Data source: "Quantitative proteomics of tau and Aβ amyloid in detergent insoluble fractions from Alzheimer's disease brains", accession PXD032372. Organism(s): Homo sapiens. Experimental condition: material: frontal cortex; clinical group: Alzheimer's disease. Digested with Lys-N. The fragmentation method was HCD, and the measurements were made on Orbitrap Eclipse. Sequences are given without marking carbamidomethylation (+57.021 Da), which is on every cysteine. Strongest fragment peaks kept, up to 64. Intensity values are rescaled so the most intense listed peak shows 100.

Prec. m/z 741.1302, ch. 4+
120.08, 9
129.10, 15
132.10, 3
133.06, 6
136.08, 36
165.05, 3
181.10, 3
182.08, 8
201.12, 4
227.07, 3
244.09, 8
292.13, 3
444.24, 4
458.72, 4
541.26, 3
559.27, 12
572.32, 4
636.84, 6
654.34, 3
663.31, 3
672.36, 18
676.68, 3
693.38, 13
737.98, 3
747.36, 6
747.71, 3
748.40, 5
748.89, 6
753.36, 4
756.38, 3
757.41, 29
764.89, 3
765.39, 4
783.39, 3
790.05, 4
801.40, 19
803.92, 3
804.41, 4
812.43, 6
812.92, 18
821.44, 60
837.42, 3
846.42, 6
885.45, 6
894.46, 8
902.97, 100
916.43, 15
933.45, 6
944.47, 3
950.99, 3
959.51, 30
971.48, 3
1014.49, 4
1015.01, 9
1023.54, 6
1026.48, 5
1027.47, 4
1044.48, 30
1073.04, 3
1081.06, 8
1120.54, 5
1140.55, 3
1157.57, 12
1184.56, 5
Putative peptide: KSIDDLEDQLYQQLEQNRRLTNEL (prob. 99%)
Modified residues: none | Chemical formula: C125H205N37O46 | Calculated monoisotopic mass: 2960.4839 Da | Share of listed intensity explained: 76% | Bond coverage: 13 of 23 | Source protein: Isoform 5 of Tropomyosin alpha-1 chain (TPM1, P09493-5) | Location: 215-238 | Neutral mass: 2960.492 Da | Residues whose order the peaks leave open: K1-D4, Q16-E23
Assigned peaks:
ion	m/z
y1	132.10
immonium Y	136.08
int. SI	201.12
int. DQ	244.09
int. YQ	292.13
b4	444.24
b8(2+)	458.72
b5-H2O	541.26
b5	559.27
y9(2+)	572.32
y10(2+)	636.84
b6-H2O	654.34
b6	672.36
y11(2+)	693.38
y12-H2O(2+)	748.40
y12-NH3(2+)	748.89
y12(2+)	757.41
b7-H2O	783.39
b7	801.40
y13-H2O(2+)	812.43
y13-NH3(2+)	812.92
y13(2+)	821.44
y14-NH3(2+)	894.46
y14(2+)	902.97
b8	916.43
y15-NH3(2+)	950.99
y15(2+)	959.51
y16(2+)	1023.54
b9-H2O	1026.48
b9	1044.48
y17(2+)	1081.06
b10	1157.57